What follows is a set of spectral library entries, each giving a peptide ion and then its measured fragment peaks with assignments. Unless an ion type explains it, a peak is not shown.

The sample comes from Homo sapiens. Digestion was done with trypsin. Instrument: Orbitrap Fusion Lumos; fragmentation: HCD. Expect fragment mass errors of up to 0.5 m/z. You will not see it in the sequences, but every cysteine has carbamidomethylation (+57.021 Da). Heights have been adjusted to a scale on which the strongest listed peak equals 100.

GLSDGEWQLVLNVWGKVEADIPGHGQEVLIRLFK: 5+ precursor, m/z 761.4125
[
159.1:23% = imm(W)
171.1:23% = b2
258.1:9% = b3
541.2:9% = b6-H2O
670.6:16% = y11^2
674.6:10% = y18^3
727.3:9% = b7-H2O
736.2:14% = y20^3
747.6:98% = y13^2
798.4:60% = y21^3
861.7:14% = y15^2
897.1:27% = y16^2
907.2:84% = y24^3
961.7:34% = y17^2
977.9:100% = y26^3
1011.2:20% = y18^2
1020.6:34% = y27^3
1082.7:34% = y28^3
1103.9:26% = y20^2
1196.8:20% = y21^2
1202.6:12% = y10
1203.6:11% = y10 iso1
]
Estimated confidence: 99%

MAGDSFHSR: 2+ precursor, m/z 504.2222
[
110.1:50% = imm(H)
175.1:80% = y1 or a2
203.1:33% = b2
244.1:12% = y2-H2O
260.1:14% = b3
262.1:17% = y2
317.2:12% = y5^2
399.3:26% = y3
403.2:30% = y7^2
438.9:58% = y8^2
546.2:18% = y4
633.3:39% = y5
634.2:20% = y5 iso1
748.2:17% = y6
805.3:100% = y7
806.3:37% = y7 iso1
876.4:75% = y8
877.4:40% = y8 iso1
]
Estimated confidence: 99%